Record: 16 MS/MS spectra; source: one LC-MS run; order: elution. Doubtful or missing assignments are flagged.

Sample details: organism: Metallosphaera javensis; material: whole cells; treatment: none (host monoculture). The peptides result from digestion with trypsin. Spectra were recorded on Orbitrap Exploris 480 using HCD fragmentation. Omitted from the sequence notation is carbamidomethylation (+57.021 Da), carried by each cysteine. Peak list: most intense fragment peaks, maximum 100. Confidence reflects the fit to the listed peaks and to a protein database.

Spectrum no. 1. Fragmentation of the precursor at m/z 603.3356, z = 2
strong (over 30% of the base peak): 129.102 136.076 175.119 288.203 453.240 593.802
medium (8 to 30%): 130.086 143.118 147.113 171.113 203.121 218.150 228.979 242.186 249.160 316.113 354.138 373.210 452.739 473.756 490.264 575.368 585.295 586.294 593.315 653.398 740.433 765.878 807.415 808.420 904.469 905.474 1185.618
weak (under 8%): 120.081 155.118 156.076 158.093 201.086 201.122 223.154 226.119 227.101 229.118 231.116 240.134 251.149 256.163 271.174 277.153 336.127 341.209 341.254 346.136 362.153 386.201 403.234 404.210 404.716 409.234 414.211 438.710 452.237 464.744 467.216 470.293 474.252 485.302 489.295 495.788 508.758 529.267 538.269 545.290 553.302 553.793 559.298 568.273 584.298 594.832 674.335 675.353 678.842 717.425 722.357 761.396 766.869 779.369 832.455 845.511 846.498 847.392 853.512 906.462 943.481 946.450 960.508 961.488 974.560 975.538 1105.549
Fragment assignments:
ion	m/z
y1-H2O	129.102
y1	147.113
y1-NH3	130.086
a2	203.121
y2	218.150
y10^2+	553.302
y9	974.560
y8	845.511
y7	717.425
y5	489.295
y2-NH3	201.122
b2	231.116
Peptide call: VMEKEVSALAK as its M+1 isotope
Reliability: 90%

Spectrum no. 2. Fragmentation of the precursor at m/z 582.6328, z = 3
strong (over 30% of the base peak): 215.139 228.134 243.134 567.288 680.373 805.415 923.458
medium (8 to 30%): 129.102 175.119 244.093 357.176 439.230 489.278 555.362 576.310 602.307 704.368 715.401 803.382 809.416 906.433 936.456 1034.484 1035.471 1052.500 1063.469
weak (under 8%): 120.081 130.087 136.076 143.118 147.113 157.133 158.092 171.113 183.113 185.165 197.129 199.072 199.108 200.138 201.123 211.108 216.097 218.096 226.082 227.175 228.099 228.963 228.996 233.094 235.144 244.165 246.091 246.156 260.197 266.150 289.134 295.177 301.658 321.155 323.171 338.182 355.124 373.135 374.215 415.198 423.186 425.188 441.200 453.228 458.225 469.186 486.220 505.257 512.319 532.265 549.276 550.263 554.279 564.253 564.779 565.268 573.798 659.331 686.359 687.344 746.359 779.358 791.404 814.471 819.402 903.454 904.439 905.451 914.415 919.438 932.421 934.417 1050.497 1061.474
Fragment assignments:
ion	m/z
y1	175.119
b7	715.401
y8	803.382
y5	602.307
y6	659.331
b8	814.471
y9	932.421
y1-NH3	158.092
y5^2+	301.658
y3	374.215
y7	746.359
y4	505.257
y9-H2O	914.415
Peptide call: IK(me)VSESGVEGSGPMAQR
Reliability: 25%
Other possibilities: IKVSE(me)SGVEGSGPMAQR (10%)
The peaks do not settle the modification site.

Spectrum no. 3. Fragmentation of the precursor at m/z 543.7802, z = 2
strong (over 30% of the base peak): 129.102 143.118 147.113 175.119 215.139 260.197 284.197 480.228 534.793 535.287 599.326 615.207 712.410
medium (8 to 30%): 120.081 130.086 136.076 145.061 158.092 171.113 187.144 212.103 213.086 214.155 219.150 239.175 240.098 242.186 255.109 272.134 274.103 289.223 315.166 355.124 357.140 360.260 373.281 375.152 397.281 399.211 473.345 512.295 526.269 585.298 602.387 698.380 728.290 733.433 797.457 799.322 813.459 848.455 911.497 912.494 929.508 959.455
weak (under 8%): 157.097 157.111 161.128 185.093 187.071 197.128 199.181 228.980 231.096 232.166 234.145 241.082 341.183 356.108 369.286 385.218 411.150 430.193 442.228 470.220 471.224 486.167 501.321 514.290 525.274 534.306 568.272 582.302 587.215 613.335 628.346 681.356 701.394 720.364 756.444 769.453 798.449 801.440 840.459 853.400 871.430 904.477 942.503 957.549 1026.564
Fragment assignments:
ion	m/z
y5	599.326
y1	175.119
y6	712.410
y7	813.459
b2	145.061
b3	274.103
b4-H2O	357.140
y4	512.295
y3	399.211
b4	375.152
y1-NH3	158.092
b5-H2O	470.220
y5-NH3	582.302
y8	942.503
Peptide call: SGETISLSHR
Reliability: 99%

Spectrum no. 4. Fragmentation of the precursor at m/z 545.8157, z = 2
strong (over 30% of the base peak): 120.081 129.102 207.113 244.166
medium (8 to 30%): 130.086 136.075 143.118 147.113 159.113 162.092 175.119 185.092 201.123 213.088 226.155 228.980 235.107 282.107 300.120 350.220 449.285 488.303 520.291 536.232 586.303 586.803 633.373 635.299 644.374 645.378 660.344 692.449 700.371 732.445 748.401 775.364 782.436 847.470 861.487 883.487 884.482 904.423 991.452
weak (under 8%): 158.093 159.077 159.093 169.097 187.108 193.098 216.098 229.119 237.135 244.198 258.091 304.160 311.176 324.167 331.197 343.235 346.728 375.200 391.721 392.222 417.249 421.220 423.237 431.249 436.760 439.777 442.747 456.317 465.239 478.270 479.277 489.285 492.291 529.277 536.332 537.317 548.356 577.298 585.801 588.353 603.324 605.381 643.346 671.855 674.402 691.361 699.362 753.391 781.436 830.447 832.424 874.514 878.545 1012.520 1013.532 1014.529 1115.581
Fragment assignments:
ion	m/z
y2	244.166
y1-H2O	129.102
y1	147.113
y9^2+	488.303
b7	748.401
int. VHVL	449.285
y2-H2O	226.155
a2	185.092
b8	847.470
y6	692.449
b3-H2O	282.107
int. PSVHVL	633.373
int. PSVHV	520.291
y1-NH3	130.086
int. HVL	350.220
b3	300.120
b2	213.088
y6^2+	346.728
y8	878.545
int. PSVH	421.220
y4	456.317
y3	343.235
int. SVHV	423.237
y8^2+	439.777
int. SVH	324.167
Peptide call: DPSVHVLVPK
Reliability: 99%

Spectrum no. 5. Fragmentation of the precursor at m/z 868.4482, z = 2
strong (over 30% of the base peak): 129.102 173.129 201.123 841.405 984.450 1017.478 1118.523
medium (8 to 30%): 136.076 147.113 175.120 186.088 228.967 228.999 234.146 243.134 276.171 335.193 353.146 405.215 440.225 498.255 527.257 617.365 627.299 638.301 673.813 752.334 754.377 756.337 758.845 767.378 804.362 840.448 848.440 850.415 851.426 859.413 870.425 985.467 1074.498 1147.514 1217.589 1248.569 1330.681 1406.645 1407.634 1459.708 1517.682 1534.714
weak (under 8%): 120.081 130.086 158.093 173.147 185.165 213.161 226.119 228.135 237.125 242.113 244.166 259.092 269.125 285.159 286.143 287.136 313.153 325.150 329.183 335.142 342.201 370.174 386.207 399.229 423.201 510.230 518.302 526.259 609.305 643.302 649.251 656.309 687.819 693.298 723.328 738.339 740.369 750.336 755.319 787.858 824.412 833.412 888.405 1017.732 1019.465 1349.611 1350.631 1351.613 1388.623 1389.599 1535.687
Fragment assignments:
ion	m/z
y10	1017.478
y11	1118.523
y12	1217.589
b3	405.215
y1	175.120
y14	1459.708
y13	1330.681
b2	276.171
b5	617.365
y2-NH3	287.136
y1-NH3	158.093
imm. F	120.081
b4	518.302
y7	693.298
y12^2+	609.305
Peptide call: FKELVTPNLGGMGSER as its M+1 isotope
Reliability: 90%

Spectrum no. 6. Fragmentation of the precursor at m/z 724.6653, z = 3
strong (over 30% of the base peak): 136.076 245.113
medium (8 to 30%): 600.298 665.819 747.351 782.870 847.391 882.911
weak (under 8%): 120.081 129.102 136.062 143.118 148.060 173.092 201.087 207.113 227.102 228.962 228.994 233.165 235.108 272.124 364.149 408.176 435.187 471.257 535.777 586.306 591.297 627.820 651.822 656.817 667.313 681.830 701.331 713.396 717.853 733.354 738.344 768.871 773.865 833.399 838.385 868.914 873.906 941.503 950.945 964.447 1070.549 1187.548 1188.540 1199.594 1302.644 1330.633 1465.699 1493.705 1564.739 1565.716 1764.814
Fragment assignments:
ion	m/z
y2	245.113
imm. Y	136.076
b11^2+	665.819
b14^2+	847.391
b13^2+	782.870
b10^2+	600.298
b12^2+	747.351
b15^2+	882.911
b11	1330.633
b10	1199.594
int. AE	201.087
b8	941.503
b8^2+	471.257
int. AEA	272.124
int. YA	235.108
b9^2+	535.777
int. YA-CO	207.113
b6	713.396
y3	408.176
b12	1493.705
b9	1070.549
y1	148.060
int. YAE	364.149
b11-H2O^2+	656.817
b12-H2O^2+	738.344
int. YAEA	435.187
y2-H2O	227.102
b13-H2O^2+	773.865
a12	1465.699
b14-H2O^2+	838.385
b16^2+	964.447
b15	1764.814
b13	1564.739
a11	1302.644
b15-H2O^2+	873.906
int. AE-CO	173.092
b10-H2O^2+	591.297
Peptide call: K(me)GIREDLDEEMYAEAYPE
Reliability: 45%
Other possibilities: KGIRED(me)LDEEMYAEAYPE (20%); KGIRE(me)DLDEEMYAEAYPE (10%); KGIR(me)EDLDEEMYAEAYPE (10%)
The peaks do not settle the modification site.

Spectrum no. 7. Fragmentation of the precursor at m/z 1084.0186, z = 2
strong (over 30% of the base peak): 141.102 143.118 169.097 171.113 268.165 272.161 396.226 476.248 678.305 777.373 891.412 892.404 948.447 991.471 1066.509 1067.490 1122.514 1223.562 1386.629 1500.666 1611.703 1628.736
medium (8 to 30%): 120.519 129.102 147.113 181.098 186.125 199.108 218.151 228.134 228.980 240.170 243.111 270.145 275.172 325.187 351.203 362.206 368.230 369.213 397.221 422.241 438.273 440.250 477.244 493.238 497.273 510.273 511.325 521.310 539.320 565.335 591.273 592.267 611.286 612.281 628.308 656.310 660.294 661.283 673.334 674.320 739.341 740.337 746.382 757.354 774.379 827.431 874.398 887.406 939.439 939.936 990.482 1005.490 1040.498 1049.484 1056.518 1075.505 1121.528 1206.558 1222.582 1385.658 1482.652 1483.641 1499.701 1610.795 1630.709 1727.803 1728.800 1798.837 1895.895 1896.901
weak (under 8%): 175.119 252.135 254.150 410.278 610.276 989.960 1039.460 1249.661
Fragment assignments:
ion	m/z
int. PA	169.097
y12	1223.562
y9	892.404
y7	678.305
int. PAV	268.165
y14	1500.666
y13	1386.629
y15	1628.736
y10	991.471
y11	1122.514
y15-NH3	1611.703
y8	777.373
y18^2+	948.447
y5	476.248
b2	171.113
a2	143.118
int. PAVQ	396.226
y17-NH3^2+	891.412
b3	272.161
int. PA-CO	141.102
y6	591.273
b6	539.320
int. TPA	270.145
y16 isotope	1728.800
b6-H2O	521.310
y18 isotope	1896.901
y4	362.206
y16	1727.803
y18-NH3^2+	939.936
y1	147.113
y18	1895.895
b4-H2O	351.203
y3	275.172
b5	440.250
int. VQ	228.134
b5-H2O	422.241
y1-H2O	129.102
y14-NH3	1483.641
int. PAVQNY	673.334
b4	369.213
int. TP	199.108
y7-NH3	661.283
y7-H2O	660.294
y9-H2O	874.398
y17	1798.837
y18-H2O^2+	939.439
a6	511.325
int. TP-H2O	181.098
y2	218.151
y12^2+	612.281
parent-NH3^2+	1075.505
y14-H2O	1482.652
int. QN	243.111
b3-H2O	254.150
y19-H2O^2+	989.960
int. TPA-H2O	252.135
Peptide call: GLTPAVQNYTMVN(deam)VSDNSGAK
Reliability: 98%

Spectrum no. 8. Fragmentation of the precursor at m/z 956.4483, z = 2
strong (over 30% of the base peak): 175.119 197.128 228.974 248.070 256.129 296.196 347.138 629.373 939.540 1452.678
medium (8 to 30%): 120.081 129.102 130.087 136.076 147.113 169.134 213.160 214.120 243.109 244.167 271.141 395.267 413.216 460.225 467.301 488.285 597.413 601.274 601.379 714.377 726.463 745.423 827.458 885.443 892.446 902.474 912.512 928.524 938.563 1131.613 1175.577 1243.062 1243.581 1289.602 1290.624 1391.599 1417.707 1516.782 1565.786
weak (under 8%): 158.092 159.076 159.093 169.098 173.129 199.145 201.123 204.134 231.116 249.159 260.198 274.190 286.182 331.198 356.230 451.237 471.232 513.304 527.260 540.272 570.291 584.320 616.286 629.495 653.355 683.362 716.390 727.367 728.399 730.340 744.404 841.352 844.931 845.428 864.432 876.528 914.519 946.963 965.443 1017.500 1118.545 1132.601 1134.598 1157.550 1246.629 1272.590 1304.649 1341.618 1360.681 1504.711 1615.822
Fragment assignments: no assignments
Peptide call: unidentified

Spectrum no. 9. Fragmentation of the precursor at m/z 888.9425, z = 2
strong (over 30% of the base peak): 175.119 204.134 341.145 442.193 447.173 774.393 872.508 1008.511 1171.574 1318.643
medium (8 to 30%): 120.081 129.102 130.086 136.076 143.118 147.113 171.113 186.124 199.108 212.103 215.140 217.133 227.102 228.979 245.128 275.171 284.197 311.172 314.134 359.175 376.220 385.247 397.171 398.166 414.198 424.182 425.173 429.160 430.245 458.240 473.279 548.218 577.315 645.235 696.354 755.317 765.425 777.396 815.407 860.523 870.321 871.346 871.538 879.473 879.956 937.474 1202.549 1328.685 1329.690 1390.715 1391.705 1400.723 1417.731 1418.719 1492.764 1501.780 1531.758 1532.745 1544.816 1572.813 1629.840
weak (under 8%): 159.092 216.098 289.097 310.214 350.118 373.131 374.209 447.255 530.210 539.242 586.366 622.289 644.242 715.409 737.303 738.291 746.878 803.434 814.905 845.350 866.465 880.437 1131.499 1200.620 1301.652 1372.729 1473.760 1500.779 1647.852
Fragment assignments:
ion	m/z
y1	175.119
y11	1318.643
y10	1171.574
y9	1008.511
y8	937.474
a4	430.245
int. PNV	311.172
b4	458.240
y6	765.425
imm. F	120.081
b3	359.175
b2	245.128
y13	1531.758
imm. Y	136.076
a2	217.133
y14^2+ isotope	815.407
y14^2+	814.905
Peptide call: FPNVFYAGDYAIKDR as its M+1 isotope
Reliability: 99%

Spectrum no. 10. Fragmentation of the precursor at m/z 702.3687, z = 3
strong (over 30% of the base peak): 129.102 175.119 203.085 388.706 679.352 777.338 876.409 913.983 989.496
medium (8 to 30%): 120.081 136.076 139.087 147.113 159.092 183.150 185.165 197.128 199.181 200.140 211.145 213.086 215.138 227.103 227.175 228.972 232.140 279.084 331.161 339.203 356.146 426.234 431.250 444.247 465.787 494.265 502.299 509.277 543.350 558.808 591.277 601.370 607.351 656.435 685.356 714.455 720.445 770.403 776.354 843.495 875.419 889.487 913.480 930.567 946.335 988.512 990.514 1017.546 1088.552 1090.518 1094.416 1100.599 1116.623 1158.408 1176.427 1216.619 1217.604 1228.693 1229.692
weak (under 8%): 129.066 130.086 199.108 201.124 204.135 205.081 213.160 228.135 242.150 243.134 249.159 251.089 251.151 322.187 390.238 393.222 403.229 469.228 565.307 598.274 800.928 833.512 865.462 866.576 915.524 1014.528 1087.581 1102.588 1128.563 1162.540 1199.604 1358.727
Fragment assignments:
ion	m/z
b7	679.352
b8^2+	388.706
y9	989.496
y1	175.119
y10	1088.552
b10	1017.546
y11	1216.619
int. PLQ	339.203
b5	494.265
b9	889.487
b10^2+	509.277
b11^2+	558.808
b11	1116.623
y2	232.140
y5	591.277
b4	393.222
b2	251.151
b6	565.307
b3	322.187
y11-NH3	1199.604
Peptide call: IHAATANPLQVVVAETEQ(deam)GR
Reliability: 95%

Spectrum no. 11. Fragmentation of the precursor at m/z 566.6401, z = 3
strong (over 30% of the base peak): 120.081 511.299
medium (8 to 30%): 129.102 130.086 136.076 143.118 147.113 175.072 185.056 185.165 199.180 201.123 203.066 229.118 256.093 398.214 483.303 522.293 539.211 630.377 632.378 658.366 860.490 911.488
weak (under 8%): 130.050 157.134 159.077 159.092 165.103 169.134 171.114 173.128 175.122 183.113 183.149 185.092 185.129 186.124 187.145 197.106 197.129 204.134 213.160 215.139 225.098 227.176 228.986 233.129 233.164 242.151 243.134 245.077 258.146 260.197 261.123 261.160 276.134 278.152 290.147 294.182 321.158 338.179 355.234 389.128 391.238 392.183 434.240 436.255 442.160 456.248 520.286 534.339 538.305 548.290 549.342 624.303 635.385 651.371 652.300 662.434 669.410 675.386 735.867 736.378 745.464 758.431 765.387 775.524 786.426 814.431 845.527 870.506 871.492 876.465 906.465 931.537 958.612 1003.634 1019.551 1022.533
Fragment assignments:
ion	m/z
imm. F	120.081
b5	511.299
y1	147.113
y1-H2O	129.102
imm. Y	136.076
y7	911.488
a5	483.303
b6	658.366
y1-NH3	130.086
b4	398.214
int. PYYD	539.211
b7	786.426
y7^2+	456.248
y3^2+	187.145
int. PYYDL	652.300
y6	814.431
y5	651.371
a7	758.431
int. YDL	392.183
int. PYYDLL	765.387
int. YYD	442.160
b2-NH3	197.106
y2	260.197
Peptide call: RGPSIFQPYYDLLK as its M+1 isotope
Reliability: 99%

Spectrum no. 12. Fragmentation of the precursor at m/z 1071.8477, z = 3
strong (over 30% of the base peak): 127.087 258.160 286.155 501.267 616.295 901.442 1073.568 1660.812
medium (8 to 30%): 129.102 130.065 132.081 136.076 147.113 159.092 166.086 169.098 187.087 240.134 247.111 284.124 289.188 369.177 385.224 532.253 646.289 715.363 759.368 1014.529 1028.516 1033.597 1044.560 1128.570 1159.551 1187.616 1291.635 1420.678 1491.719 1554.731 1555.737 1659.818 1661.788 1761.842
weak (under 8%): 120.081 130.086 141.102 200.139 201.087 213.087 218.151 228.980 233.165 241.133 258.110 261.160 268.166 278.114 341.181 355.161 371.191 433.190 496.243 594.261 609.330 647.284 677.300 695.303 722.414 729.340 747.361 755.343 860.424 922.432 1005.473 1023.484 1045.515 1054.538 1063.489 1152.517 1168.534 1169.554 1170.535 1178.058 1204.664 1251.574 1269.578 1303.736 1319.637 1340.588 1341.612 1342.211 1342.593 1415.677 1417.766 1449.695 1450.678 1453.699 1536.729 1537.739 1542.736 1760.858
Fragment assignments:
ion	m/z
y5	501.267
b2	286.155
y8	901.442
a2	258.160
y15 isotope	1660.812
y6	616.295
y15	1659.818
y7	715.363
b3	385.224
imm. W	159.092
y10	1128.570
int. PAAE	369.177
b4	532.253
y3	289.188
imm. Y	136.076
y9	1014.529
y1	147.113
y11	1291.635
int. PAA	240.134
int. VM(ox)	247.111
int. PA	169.098
b15 isotope	1555.737
int. PAAEYN	646.289
y12	1420.678
y13	1491.719
int. PDA	284.124
b15	1554.731
y1-H2O	129.102
b11	1169.554
int. PDAA	355.161
y2	218.151
int. WVM(ox)	433.190
b15-H2O isotope	1537.739
int. DAA	258.110
int. YN	278.114
y16	1760.858
b14	1453.699
int. PA-CO	141.102
y1-NH3	130.086
b11-NH3	1152.517
int. AE	201.087
int. TPAA	341.181
b7-H2O	729.340
int. DP	213.087
y2-H2O	200.139
b15-H2O	1536.729
Peptide call: VWVM(ox)GGTIN(deam)GHGNITPAAEYNIWVDPDAAK
Reliability: 90%
Other possibilities: VWVM(ox)GGTINGHGN(deam)ITPAAEYNIWVDPDAAK (5%)
The peaks do not settle the modification site.

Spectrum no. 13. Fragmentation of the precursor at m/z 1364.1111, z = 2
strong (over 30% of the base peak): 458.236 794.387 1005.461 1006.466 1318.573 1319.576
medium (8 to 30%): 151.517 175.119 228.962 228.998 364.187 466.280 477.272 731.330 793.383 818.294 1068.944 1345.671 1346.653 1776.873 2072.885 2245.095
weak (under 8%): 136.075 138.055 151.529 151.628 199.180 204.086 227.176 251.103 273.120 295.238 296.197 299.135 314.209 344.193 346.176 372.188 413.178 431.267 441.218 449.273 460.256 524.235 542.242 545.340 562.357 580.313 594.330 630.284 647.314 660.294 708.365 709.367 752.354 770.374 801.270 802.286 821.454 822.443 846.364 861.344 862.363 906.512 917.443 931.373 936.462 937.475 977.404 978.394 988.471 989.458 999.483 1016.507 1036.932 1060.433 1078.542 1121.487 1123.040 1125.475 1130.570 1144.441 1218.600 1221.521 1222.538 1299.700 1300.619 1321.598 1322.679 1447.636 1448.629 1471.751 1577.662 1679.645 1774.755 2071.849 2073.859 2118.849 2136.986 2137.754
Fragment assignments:
ion	m/z
y4	458.236
y12 isotope	1319.576
y12	1318.573
y1	175.119
int. LSY	364.187
y7	731.330
b4	477.272
b2	227.176
b3	314.209
y8	846.364
b3-H2O	296.197
y6	630.284
y9	977.404
int. LSY-H2O	346.176
a2	199.180
y13 isotope	1448.629
imm. Y	136.075
y13	1447.636
y2-NH3	273.120
y11	1221.521
y15^2+	862.363
int. PSNN	413.178
int. PSN	299.135
y19-NH3	2118.849
Peptide call: LLSYLPSNNM(ox)EEPPFMDTGDPADR as its M+2 isotope
Reliability: 65%
Other possibilities: LLSYLPSN(deam)NM(ox)EEPPFMDTGDPADR as its M+1 isotope (15%); LLSYLPSNN(deam)M(ox)EEPPFMDTGDPADR as its M+1 isotope (15%)
The 1 Da shift has two readings: isotope or deamidation.

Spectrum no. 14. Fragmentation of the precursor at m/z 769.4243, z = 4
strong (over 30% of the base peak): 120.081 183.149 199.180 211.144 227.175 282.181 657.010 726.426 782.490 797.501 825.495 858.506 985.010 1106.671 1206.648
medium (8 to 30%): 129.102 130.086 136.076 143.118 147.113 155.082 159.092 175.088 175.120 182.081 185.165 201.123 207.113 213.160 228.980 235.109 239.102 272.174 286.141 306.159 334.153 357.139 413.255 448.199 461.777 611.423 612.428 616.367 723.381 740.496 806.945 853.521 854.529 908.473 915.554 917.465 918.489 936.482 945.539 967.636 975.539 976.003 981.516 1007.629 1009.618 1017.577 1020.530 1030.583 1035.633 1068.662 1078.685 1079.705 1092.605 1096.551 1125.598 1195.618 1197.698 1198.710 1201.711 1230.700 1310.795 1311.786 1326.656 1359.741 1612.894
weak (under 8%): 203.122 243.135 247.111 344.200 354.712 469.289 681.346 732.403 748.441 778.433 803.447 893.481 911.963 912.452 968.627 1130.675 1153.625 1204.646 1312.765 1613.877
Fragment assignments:
ion	m/z
b8	825.495
y19^2+	985.010
b7	726.426
a8	797.501
b11	1106.671
y19^3+	657.010
int. PIA	282.181
y1-H2O	129.102
y20^2+	1020.530
y15^2+	806.945
y18^2+	936.482
y1	147.113
int. PGSD	357.139
y9	1030.583
y11	1230.700
b10	1035.633
b9^2+	461.777
y19-H2O^2+	976.003
y8	915.554
y22^2+	1125.598
y15	1612.894
y12	1359.741
b8^2+	413.255
y1-NH3	130.086
b7-H2O^2+	354.712
y9^3+	344.200
y14^2+	778.433
b4	469.289
Peptide call: RIAQLSGVPIAPGSDGPVESIDEALK(me)LAEK
Reliability: 20%
Other possibilities: RIAQLSGVPIAPGSDGPVESIDE(me)ALKLAEK (5%); RIAQLSGVPIAPGSDGPVESIDEALKLAE(me)K (5%)
The peaks do not settle the modification site.

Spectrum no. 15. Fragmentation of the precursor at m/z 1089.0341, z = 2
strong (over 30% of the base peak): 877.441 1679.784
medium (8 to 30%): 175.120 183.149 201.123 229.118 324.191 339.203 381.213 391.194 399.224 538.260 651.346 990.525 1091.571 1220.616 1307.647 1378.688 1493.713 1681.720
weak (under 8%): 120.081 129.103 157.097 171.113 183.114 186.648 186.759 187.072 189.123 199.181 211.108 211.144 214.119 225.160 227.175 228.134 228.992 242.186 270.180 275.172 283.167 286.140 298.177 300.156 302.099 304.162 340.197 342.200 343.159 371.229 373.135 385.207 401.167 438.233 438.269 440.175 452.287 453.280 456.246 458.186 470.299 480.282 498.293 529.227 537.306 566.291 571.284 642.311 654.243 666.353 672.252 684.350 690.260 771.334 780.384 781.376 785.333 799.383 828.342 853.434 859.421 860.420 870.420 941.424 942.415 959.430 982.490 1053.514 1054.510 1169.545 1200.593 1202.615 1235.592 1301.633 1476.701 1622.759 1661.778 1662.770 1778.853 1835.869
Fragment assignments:
ion	m/z
y7	877.441
y15	1679.784
y11	1307.647
y9	1091.571
y13	1493.713
y12	1378.688
b4	399.224
a2	201.123
b2	229.118
y8	990.525
y10	1220.616
b4-H2O	381.213
b3-H2O	324.191
y4	538.260
y5	651.346
y3	391.194
y1	175.120
int. IP-CO	183.149
y17	1835.869
y14	1622.759
a5	470.299
int. VGE	286.140
y7-NH3	860.420
b5-H2O	480.282
b5	498.293
y15-H2O isotope	1662.770
int. GV-CO	129.103
int. GED	302.099
int. VLG	270.180
y16	1778.853
y15-H2O	1661.778
int. GE	187.072
int. IP	211.144
y6	780.384
b2-H2O	211.108
b12-H2O	1169.545
int. GV	157.097
b8-H2O	781.376
y10-H2O	1202.615
int. GVGE	343.159
b6-H2O	537.306
b3	342.200
int. GEDA	373.135
a4	371.229
int. VGED	401.167
int. LG	171.113
y7-H2O	859.421
y2	304.162
b9	870.420
int. GVG	214.119
b7	684.350
imm. F	120.081
y13-NH3	1476.701
b7-H2O	666.353
b8	799.383
Peptide call: EVLGVGEDASETIPELFSQ(deam)R
Reliability: 99%

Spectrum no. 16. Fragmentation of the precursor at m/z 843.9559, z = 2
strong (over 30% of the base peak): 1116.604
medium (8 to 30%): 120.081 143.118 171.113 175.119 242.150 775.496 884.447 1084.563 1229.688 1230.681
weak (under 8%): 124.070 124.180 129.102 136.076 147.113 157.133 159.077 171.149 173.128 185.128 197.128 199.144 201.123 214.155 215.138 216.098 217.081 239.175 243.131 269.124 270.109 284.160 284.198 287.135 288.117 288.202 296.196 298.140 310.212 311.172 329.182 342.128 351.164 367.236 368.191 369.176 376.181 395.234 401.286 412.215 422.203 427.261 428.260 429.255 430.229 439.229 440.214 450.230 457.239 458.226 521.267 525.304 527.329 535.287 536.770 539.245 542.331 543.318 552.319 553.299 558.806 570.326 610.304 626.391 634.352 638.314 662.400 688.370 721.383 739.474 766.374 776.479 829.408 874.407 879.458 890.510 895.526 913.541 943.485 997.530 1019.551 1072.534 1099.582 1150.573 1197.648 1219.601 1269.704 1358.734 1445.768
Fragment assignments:
ion	m/z
y9	1116.604
imm. F	120.081
a2	143.118
b2	171.113
y10 isotope	1230.681
y10	1229.688
b3	242.150
y1	175.119
b5-H2O	440.214
b4	329.182
y7	890.510
y12	1445.768
int. AS	159.077
y11	1358.734
b5	458.226
y9^2+	558.806
b4-H2O	311.172
y9-NH3	1099.582
y3	401.286
y8	1019.551
b6-H2O	553.299
int. LA	185.128
int. ASQ(deam)-H2O	270.109
int. SQ(deam)	217.081
a5	430.229
int. PED	342.128
int. LA-CO	157.133
y5	662.400
int. ASQ(deam)	288.117
a3	214.155
y2	288.202
Peptide call: GLASQ(deam)IPEDLFNLIR
Reliability: 95%